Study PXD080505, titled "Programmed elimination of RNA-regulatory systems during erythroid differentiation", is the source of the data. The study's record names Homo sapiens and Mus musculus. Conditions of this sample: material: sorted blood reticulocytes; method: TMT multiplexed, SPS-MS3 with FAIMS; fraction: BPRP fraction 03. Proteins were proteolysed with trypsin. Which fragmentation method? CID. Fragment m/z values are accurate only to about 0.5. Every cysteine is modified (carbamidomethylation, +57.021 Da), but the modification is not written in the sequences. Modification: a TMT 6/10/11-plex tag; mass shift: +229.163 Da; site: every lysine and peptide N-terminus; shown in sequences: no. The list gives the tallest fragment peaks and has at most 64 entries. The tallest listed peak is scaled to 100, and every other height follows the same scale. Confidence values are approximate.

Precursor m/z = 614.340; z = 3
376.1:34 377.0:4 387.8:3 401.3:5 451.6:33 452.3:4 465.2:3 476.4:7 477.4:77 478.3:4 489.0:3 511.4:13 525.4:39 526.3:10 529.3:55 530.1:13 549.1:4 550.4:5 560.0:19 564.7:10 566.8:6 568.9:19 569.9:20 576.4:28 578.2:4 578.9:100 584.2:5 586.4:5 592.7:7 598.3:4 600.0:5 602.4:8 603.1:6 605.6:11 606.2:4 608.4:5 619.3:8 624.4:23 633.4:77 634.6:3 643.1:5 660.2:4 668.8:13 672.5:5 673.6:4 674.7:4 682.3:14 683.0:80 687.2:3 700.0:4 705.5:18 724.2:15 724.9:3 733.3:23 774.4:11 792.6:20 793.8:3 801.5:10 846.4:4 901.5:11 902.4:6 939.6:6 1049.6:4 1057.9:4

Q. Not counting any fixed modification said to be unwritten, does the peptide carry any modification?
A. Negative.

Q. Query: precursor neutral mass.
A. In daltons, 1839.998, from (m/z − 1.00728) × 3.

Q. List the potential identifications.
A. YHLMQFSEVTK
Probability correct: 0.99

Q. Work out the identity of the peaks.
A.
y_1	376.1
y_1+i	377.0
b_5²⁺	451.6
y_2	477.4
y_2+i	478.3
b_6²⁺	525.4
b_7-H2O²⁺	560.0
b_7²⁺	568.9
y_3	576.4
y_8²⁺	600.0
b_8-H2O²⁺	624.4
b_8²⁺	633.4
b_9²⁺	683.0
y_4	705.5
b_10²⁺	733.3
b_4	774.4
y_5	792.6
y_6	939.6

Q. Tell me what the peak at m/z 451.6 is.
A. The peak at m/z 451.6 is the ion b_5²⁺, which here means the first 5 residues (YHLMQ), charge 2+.

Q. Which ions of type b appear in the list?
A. b4, b5, b6, b7, b8, b9 and b10.

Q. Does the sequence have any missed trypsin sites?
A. It has none.

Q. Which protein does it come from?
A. PCI domain-containing protein 2 (Pcid2, Q8BFV2, Mus musculus), residues 274 to 284.